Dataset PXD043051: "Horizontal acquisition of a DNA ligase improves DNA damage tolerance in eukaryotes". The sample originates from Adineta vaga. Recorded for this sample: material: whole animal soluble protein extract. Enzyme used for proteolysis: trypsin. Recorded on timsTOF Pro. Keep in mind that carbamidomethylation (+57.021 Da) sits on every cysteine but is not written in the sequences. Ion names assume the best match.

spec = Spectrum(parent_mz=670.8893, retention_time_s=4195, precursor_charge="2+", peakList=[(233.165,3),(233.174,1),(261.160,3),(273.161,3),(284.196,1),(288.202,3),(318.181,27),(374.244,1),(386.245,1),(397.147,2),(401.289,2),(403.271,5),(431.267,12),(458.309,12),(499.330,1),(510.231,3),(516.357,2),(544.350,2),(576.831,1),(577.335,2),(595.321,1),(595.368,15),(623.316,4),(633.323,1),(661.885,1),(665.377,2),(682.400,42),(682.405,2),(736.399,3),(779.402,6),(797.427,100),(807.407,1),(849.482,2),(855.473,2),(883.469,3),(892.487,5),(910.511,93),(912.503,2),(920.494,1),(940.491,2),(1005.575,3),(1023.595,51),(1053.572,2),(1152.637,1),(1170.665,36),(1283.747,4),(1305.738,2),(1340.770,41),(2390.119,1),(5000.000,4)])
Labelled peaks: y2 +LR at 288.202; y3 +I at 401.289; y4 +G at 458.309; y5 +H at 595.368; y6 +S at 682.400; y7 +D at 797.427; y8 +I at 910.511; y9 +I at 1023.595; y10 +F at 1170.665; y11 +L at 1283.747; b3 +GLF at 318.181; b4 +I at 431.267; b5 +I at 544.350; b8 +DSH at 883.469; b9 +G at 940.491; b10 +I at 1053.572; y6-NH3 at 665.377; y9-H2O at 1005.575; y10-H2O^2 at 576.831; a4 at 403.271; a5 at 516.357; a8 at 855.473; precursor-H2O^2 at 661.885; precursor at 1340.770; LF-CO internal at 233.165; LF internal at 261.160; GIL internal at 284.196; LFI internal at 374.244; DSHG internal at 397.147
Leading candidate: GLFIIDSHGILR (99%)
PTMs: none
Chemical formula: C62H101N17O16
Error: +2.1 ppm
Intensity explained: 90%
Observed mass: 1339.764 Da